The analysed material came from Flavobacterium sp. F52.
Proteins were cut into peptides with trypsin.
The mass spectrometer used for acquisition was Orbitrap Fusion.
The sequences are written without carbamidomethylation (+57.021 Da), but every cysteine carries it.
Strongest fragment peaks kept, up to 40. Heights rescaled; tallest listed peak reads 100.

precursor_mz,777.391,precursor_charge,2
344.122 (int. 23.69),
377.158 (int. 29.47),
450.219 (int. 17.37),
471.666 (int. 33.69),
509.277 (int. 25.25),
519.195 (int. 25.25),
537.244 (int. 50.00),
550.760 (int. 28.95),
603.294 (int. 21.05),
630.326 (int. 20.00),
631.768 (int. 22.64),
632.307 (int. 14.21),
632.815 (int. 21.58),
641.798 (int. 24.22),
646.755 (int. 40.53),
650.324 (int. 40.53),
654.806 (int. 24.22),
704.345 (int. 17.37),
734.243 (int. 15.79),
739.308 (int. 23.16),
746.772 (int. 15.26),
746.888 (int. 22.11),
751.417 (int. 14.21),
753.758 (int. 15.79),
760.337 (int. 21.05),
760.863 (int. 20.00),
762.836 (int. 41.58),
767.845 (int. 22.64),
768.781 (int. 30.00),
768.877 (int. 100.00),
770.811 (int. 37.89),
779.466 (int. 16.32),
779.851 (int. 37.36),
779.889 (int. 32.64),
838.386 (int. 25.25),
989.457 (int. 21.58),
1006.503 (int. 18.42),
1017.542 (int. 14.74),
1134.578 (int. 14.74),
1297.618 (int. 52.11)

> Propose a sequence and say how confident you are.
KQYQNIEISDSTK
P(correct): 0.99

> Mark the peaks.
precursor-NH3 2+ 768.877
y11 1297.618
y5 537.244
y6 650.324
b8 2+ 509.277
y9 1006.503
y4 450.219
b12 2+ 704.345
b8 1017.542
y10 1134.578

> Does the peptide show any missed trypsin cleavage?
1, located after K1.